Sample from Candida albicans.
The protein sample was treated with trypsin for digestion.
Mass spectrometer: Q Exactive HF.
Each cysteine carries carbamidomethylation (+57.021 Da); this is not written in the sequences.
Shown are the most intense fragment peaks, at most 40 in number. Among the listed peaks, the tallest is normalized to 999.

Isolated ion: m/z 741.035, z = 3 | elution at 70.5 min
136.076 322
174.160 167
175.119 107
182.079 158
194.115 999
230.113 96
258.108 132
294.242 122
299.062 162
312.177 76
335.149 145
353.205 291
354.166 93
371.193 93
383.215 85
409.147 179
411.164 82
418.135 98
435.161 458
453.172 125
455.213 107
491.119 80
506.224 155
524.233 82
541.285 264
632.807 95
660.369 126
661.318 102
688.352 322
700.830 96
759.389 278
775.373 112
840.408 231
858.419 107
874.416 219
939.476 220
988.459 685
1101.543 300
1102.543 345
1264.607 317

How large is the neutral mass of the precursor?
Taking the proton mass 1.00728 off the m/z and then multiplying by 3 gives 2220.083 Da.

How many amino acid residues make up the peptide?
A total of 20 residues.

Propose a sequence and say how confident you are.
QELTSLADVYINDAFGTAHR
Confidence: almost certain, 99%

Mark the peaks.
m/z 136.076: immonium Y
m/z 175.119: y1
m/z 230.113: a2
m/z 258.108: b2
m/z 312.177: y2
m/z 354.166: b3-NH3
m/z 371.193: b3
m/z 383.215: y3
m/z 455.213: b4-NH3
m/z 506.224: int. YIND
m/z 541.285: y5
m/z 632.807: y11++
m/z 688.352: y6
m/z 759.389: y7
m/z 775.373: y14++
m/z 840.408: b8-H2O
m/z 858.419: b8
m/z 874.416: y8
m/z 939.476: b9-H2O
m/z 988.459: y9
m/z 1101.543: y10
m/z 1102.543: b10-H2O
m/z 1264.607: y11

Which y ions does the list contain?
y1, y2, y3, y5, y6, y7, y8, y9, y10, y11 and y14.

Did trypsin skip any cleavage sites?
There are none.